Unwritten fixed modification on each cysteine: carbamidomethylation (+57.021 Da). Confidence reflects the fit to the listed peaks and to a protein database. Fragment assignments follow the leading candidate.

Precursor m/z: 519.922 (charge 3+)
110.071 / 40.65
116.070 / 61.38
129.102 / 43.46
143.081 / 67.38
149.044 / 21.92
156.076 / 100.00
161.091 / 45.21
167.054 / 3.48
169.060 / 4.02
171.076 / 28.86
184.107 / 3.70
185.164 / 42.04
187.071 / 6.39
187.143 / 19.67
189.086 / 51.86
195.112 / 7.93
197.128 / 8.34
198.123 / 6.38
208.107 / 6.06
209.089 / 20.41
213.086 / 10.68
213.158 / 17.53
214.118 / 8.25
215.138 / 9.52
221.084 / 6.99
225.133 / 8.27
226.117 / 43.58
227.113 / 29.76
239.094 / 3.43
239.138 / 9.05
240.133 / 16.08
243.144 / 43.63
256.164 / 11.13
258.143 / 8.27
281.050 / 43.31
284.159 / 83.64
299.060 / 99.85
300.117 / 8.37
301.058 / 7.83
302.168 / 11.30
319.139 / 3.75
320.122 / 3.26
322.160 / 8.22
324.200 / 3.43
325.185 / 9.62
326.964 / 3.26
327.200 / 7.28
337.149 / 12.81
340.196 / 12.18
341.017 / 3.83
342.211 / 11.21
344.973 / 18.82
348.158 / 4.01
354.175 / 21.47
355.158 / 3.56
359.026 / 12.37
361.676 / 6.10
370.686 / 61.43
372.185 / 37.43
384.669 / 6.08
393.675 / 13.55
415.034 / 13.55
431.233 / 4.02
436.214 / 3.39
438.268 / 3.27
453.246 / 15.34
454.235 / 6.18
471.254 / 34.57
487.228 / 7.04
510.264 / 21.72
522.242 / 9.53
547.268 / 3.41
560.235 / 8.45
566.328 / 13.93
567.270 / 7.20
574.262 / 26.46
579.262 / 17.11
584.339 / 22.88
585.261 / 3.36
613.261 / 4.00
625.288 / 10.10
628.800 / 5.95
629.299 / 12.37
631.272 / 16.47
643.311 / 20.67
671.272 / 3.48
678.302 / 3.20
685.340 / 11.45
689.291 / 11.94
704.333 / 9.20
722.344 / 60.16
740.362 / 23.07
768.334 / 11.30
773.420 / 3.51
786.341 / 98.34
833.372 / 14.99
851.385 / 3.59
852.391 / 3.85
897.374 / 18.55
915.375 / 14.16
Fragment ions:
156.076	y1
227.113	y2
340.196	y3
487.228	y4
574.262	y5
689.291	y6
786.341	y7
393.675	y7 2+
915.375	y8
522.242	y9 2+
579.262	y10 2+
628.800	y11 2+
685.340	y12 2+
189.086	b2
302.168	b3
510.264	y5-CH4SO
625.288	y6-CH4SO
671.272	y6-H2O
722.344	y7-CH4SO
768.334	y7-H2O
361.676	y7-CH4SO 2+
384.669	y7-H2O 2+
851.385	y8-CH4SO
897.374	y8-H2O
547.268	y10-CH4SO 2+
171.076	b2-H2O
284.159	b3-H2O
161.091	a2
300.117	internal PDS
327.200	internal LVN
342.211	internal VNK
348.158	internal SM(ox)L
354.175	internal NKE-H2O
372.185	internal NKE
471.254	internal VNKE
560.235	internal PDSM(ox)L
631.272	internal PDSM(ox)LA
110.071	imm. H
852.391	y8-CH4SO 13C
What it could be:
1. STLVNKEPDSM(ox)LAH, 99%
Molecular formula: C65H108N18O24S; Theoretical neutral mass: 1556.7505 Da; Intensity explained: 48%; Bond coverage: 12 of 13; From protein: BTB/POZ domain-containing protein KCTD9 (KCTD9, Q7L273); Taxon: Homo sapiens; Order not shown by the fragments: S1-T2

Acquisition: Organism(s): Homo sapiens. Peptides were fragmented with HCD.